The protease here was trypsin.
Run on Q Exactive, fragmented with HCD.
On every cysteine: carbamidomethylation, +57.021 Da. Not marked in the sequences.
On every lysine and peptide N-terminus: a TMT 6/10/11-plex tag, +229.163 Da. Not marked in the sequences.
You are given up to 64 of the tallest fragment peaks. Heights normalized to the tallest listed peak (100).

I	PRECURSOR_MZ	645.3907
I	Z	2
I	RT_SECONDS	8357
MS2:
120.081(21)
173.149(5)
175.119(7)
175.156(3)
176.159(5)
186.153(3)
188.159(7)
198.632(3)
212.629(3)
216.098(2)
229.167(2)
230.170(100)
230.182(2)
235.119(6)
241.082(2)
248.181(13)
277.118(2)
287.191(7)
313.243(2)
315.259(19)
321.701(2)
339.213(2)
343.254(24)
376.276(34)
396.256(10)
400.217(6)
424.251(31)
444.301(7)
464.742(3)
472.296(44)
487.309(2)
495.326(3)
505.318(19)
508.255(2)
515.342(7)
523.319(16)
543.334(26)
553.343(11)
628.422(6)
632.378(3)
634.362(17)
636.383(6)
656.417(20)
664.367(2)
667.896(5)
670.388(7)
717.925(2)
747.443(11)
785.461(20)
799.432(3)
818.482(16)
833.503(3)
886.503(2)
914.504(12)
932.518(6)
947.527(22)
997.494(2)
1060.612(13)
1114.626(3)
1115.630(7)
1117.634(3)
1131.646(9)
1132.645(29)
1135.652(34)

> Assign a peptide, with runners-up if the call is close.
LEALEEK (prob. 0.85) / LEAIEEK (prob. 0.10)
I/L variants: identical fragment masses.

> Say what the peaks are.
230.170 intact tag; 472.296 b2+; 376.276 y1+; 543.334 b3+; 343.254 b1+; 947.527 y6+; 785.461 b5+; 656.417 b4+; 505.318 y2+; 315.259 a1+; 634.362 y3+; 818.482 y5+; 914.504 b6+; 747.443 y4+; 444.301 a2+; 515.342 a3+; 636.383 precursor-H2O++; 628.422 a4+; 487.309 y2-H2O+; 886.503 a6+

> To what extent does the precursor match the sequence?
Taking 645.3895 as the calculated m/z, the error equals +1.9 ppm.

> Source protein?
Histidine--tRNA ligase, cytoplasmic (HARS1, P12081), residues 397 to 403 (shared; other genes: 1).

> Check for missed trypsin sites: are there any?
No missed sites.

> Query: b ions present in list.
b1, b2, b3, b4, b5 and b6.